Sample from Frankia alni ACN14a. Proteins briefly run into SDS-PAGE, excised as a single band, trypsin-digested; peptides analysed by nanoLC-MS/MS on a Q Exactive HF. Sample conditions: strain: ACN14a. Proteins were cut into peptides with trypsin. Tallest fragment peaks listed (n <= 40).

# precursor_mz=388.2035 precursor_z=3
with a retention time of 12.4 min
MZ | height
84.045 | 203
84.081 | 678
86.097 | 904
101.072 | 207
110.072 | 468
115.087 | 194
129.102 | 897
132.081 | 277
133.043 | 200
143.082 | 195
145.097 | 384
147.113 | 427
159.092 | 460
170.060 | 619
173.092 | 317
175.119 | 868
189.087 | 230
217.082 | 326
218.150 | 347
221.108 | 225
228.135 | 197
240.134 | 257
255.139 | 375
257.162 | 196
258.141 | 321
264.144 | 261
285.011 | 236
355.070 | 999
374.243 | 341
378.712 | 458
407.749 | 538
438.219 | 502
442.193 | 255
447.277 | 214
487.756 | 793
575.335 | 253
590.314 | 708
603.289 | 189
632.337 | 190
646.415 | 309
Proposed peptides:
- EKDSISEVQK - 90%
Mods: none
Calculated monoisotopic mass: 1161.5877 Da
Intensity explained: 34%
Bonds covered: 4 of 9
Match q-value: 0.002
From protein: Chaperone protein ClpB (clpB, Q0RBC0)
Protein positions: 467-476
Measured neutral mass: 1161.589 Da
Stretches of unproven order: E1-K2, D3-I5, S6-E7, V8-Q9
Peak labels: 84.045 [imm(E-H2O)], 84.081 [imm(K-NH3)], 86.097 [imm(L/I)], 101.072 [imm(Q)], 129.102 [y1-H2O], 147.113 [y1], 240.134 [b2-H2O], 257.162 [y2-H2O], 258.141 [b2], 374.243 [y3], 442.193 [b4-H2O], 590.314 [y5]